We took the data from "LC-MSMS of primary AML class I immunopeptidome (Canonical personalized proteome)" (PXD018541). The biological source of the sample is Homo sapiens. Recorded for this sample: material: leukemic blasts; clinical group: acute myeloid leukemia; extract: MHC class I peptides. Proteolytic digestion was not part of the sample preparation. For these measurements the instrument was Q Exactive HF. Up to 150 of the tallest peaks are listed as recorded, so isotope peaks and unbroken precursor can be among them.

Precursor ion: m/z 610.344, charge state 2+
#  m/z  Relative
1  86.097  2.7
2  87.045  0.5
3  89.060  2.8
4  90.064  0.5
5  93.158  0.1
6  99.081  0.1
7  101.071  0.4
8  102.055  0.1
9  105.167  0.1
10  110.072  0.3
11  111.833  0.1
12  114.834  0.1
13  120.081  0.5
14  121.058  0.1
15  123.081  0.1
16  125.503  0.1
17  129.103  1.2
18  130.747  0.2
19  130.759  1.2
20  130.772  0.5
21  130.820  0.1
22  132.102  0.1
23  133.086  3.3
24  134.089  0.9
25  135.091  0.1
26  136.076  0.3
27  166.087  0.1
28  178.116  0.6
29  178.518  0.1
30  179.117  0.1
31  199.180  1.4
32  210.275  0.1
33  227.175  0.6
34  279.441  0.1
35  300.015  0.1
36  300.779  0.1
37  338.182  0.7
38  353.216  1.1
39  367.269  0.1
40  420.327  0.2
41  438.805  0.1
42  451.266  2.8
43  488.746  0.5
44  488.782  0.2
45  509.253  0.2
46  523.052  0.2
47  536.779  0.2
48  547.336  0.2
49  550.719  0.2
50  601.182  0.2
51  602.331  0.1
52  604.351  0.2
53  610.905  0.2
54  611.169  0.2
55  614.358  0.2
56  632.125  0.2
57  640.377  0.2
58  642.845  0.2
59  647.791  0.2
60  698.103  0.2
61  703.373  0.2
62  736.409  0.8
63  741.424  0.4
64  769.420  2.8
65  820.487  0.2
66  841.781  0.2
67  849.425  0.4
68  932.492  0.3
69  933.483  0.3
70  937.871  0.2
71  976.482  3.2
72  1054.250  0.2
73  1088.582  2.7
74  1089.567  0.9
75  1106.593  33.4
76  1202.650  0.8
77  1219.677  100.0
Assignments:
- y1+ +L, 132.102
- y3+ +YR, 451.266
- y5+ +RE, 736.409
- y8+ +LQE, 1106.593
- b2+ +IL, 227.175
- b5+ +QER, 640.377
- b6+ +E, 769.420
- b7+ +Y, 932.492
- b8+ +R, 1088.582
- y7-NH3+, 976.482
- y7-NH3++, 488.746
- y8-NH3+, 1089.567
- a2+, 199.180
- a6+, 741.424
- prec+, 1219.677
- immonium L/I, 86.097
- immonium Q, 101.071
- immonium E, 102.055
- immonium Y, 136.076
Candidates:
1) ILQEREYRL 90%
Elemental formula: C54H90N16O16 | Intensity explained: 87% | Backbone bonds with an ion: 7 of 8 | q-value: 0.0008 | Precursor neutral mass: 1218.673 Da